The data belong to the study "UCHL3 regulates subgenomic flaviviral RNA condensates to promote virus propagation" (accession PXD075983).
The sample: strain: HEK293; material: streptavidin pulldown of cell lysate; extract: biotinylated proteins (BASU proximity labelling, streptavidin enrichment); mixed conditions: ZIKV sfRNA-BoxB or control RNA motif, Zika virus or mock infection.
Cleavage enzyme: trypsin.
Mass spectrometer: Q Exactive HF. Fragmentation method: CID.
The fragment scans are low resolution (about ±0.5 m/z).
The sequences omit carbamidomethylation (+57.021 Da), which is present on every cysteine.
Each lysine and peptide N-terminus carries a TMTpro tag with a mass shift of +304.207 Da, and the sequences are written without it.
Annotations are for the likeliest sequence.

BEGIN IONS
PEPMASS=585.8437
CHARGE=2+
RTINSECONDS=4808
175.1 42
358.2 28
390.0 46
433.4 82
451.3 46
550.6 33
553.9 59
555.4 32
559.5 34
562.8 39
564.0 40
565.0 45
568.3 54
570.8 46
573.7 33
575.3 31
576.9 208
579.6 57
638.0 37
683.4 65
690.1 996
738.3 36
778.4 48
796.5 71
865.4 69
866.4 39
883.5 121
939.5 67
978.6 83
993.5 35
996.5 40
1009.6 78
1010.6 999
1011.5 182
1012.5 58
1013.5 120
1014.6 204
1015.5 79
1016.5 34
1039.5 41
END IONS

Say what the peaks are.
y1 = 175.1 | y3-17 = 358.2 | b2 = 433.4 | a3 = 568.3 | y5 = 575.3 | prec-18(2+) = 576.9 | b4 = 683.4 | b5-18 = 778.4 | b5 = 796.5 | b6-18 = 865.4 | b6-18 13C = 866.4 | b6 = 883.5 | b7-18 = 978.6 | b7 = 996.5

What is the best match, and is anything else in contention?
GAYSLSIR
Chance of being right: 0.99

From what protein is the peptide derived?
Tyrosine-protein kinase Yes (YES1, P07947), residues 192 to 199; the same sequence is also encoded elsewhere (other genes: 2).

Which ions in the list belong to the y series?
y1 and y5.

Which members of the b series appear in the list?
b2, b4, b5, b6 and b7.

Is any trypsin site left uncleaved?
No site was missed.